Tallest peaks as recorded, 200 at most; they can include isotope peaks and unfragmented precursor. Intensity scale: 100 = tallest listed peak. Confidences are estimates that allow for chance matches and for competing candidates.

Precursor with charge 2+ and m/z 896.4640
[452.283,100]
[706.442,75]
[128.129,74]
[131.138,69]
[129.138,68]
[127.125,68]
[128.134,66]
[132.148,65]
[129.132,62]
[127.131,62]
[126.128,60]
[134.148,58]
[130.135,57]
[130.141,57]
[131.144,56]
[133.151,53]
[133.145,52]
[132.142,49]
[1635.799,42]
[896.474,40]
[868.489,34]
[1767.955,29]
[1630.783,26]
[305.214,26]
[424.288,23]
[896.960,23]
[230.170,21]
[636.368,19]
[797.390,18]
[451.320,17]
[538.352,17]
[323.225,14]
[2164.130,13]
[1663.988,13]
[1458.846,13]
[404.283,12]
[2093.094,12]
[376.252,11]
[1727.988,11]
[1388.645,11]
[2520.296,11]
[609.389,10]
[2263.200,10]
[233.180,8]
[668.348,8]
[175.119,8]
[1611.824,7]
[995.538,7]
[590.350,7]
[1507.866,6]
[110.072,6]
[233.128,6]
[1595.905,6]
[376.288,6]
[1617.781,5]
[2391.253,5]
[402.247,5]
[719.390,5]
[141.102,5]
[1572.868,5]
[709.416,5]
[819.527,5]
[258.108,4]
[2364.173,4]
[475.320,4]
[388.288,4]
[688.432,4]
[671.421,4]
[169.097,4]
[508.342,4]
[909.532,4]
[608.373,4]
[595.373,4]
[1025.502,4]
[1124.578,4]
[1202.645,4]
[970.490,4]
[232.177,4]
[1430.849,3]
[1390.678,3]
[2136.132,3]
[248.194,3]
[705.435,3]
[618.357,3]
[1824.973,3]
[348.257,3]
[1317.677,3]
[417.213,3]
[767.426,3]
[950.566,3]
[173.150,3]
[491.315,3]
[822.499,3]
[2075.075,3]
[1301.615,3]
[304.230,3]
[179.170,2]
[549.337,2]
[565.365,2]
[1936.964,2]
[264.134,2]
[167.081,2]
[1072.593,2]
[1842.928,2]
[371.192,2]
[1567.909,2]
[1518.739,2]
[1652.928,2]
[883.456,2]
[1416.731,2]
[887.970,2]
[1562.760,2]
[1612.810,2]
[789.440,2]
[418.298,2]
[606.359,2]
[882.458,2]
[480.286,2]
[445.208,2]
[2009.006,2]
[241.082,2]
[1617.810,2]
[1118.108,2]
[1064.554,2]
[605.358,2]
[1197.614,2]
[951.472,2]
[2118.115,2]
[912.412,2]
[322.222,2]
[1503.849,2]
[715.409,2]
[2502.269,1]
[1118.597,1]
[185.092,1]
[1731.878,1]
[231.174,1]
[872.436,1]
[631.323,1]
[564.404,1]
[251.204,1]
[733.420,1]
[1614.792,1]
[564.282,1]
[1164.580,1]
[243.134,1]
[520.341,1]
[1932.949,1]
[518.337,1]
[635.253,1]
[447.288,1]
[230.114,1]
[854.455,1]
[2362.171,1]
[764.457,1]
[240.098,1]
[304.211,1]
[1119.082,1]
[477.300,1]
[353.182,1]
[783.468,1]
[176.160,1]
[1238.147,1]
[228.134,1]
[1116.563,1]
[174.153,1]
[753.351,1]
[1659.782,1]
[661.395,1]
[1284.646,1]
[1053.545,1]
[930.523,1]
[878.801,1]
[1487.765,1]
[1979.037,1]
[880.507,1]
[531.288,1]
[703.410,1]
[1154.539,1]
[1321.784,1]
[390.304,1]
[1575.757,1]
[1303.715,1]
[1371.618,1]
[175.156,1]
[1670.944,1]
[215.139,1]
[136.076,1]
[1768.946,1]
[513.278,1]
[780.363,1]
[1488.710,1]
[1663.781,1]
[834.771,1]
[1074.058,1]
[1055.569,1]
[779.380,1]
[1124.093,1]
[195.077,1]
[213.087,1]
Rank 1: [TMTpro]-VSFELDEHEQVR
Reliability: highly likely
Chemical formula: C72[13C]7H123N19[15N]2O26
Calculated monoisotopic mass: 1790.9124 Da
Explained intensity: 56%
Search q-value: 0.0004
Peak identities: 128.13 reporter, 131.14 reporter, 129.14 reporter, 127.13 reporter, 128.13 reporter, 132.15 reporter, 129.13 reporter, 127.13 reporter, 126.13 reporter, 134.15 reporter, 130.14 reporter, 130.14 reporter, 131.14 reporter, 133.15 reporter, 133.15 reporter, 132.14 reporter, 305.21 tag ion, 797.39 y6, 404.28 b1, 1388.65 y11, 668.35 y5, 175.12 y1, 995.54 b6, 110.07 Imm-H, 376.29 a1, 402.25 y3, 1025.50 y8, 1124.58 b7, 1390.68 b9, 767.43 b4, 491.32 b2, 1301.62 y10, 1518.74 b10, 1617.81 b11, 912.41 y7, 631.32 b8 2+, 880.51 b5, 531.29 y4, 1154.54 y9, 1371.62 y11-NH3, 513.28 y4-H2O, 780.36 y6-NH3, 779.38 y6-H2O

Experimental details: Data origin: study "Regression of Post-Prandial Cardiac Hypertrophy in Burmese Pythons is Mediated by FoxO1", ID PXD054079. The sample was taken from Python bivittatus. The sample: material: heart ventricle tissue; mixed: pooled feeding timepoints (TMT multiplex). Proteolysis: trypsin. Run on Q Exactive HF-X. Note that fragments of known charge are reported as if singly charged.